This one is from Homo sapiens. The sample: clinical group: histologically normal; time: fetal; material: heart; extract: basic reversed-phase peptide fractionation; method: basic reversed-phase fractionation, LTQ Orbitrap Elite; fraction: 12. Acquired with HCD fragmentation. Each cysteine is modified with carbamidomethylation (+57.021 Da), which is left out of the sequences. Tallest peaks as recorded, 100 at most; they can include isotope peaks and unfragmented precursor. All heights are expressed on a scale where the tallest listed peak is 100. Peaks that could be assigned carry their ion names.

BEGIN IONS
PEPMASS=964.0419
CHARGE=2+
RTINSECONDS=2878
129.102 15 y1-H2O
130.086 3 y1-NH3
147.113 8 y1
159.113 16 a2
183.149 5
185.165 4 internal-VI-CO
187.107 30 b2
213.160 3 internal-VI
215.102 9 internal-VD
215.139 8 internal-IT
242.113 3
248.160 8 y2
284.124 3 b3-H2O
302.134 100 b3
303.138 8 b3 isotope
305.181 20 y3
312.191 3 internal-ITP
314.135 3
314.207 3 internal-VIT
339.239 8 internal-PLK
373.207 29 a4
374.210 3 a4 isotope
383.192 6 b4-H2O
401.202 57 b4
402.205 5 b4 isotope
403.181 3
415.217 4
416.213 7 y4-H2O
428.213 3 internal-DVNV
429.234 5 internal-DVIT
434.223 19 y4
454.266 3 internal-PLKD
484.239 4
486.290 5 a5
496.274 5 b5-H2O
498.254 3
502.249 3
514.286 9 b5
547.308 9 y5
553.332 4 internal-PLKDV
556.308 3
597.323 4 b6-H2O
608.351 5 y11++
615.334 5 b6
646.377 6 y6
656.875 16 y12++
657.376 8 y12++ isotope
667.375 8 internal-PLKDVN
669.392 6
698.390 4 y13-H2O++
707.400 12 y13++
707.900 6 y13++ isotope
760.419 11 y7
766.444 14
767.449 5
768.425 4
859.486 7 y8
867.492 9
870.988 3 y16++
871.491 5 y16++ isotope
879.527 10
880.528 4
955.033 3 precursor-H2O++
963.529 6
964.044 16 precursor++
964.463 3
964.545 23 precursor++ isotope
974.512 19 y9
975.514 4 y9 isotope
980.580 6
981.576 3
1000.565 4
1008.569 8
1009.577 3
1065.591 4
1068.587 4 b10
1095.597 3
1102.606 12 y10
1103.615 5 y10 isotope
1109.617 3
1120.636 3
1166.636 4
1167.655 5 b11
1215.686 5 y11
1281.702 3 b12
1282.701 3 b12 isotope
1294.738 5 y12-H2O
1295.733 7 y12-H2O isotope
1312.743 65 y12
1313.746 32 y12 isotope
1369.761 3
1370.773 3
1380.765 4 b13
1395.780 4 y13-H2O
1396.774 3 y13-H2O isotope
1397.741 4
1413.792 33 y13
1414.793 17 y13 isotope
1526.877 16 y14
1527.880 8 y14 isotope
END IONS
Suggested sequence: SVDVITPLKDVNVIEGTK
Chance of being right: 0.99
Mass error: +1.0 ppm; Explained intensity: 85%; From protein: Titin (TTN, Q8WZ42); Position in protein: 2444-2461; Measured neutral mass: 1926.069 Da